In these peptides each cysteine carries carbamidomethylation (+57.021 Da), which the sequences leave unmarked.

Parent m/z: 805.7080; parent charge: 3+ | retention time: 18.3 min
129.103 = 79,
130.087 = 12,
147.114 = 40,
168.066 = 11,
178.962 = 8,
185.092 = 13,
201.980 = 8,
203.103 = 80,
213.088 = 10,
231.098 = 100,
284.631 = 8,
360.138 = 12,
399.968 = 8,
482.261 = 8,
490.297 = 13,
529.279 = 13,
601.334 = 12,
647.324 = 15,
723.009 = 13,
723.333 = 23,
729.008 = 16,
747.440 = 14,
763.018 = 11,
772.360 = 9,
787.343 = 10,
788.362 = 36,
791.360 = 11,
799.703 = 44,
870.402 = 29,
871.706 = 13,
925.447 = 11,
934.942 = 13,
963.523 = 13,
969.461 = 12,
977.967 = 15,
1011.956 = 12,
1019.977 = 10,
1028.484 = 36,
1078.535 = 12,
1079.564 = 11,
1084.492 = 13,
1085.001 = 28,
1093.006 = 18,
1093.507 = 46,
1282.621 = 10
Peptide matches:
#1 TEETSKETSESQDSEKENTKK (prob. 99%)
Modifications: none; Calculated mass: 2414.0933 Da; Precursor error: +3.7 ppm; Intensity explained: 75%; Bonds covered: 10 of 20; From protein: Small ribosomal subunit protein mS31 (MRPS31, Q92665)
Peak assignments:
ion	m/z
y1-H2O+	129.10
y1-NH3+	130.09
y1+	147.11
a2+	203.10
b2-H2O+	213.09
b2+	231.10
b3+	360.14
y8++	482.26
y4+	490.30
y5-H2O+	601.33
y11++	647.32
y19+++	729.01
y6+	747.44
b7-H2O+	787.34
p-H2O+++	799.70
y15++	870.40
y16-H2O++	925.45
y8+	963.52
y17-NH3++	969.46
y17++	977.97
y18-NH3++	1019.98
y18++	1028.48
y9+	1078.54
y19-NH3++	1084.49
y19-NH3++ M+1	1085.00
y19++	1093.01
y19++ M+1	1093.51

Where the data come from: Sample organism: Homo sapiens. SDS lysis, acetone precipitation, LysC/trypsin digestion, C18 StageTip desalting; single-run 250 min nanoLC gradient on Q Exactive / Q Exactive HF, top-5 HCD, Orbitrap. Sample details: material: cell line; strain: IOSE397. Digestion of the proteins employed trypsin. Peptides were fragmented with HCD.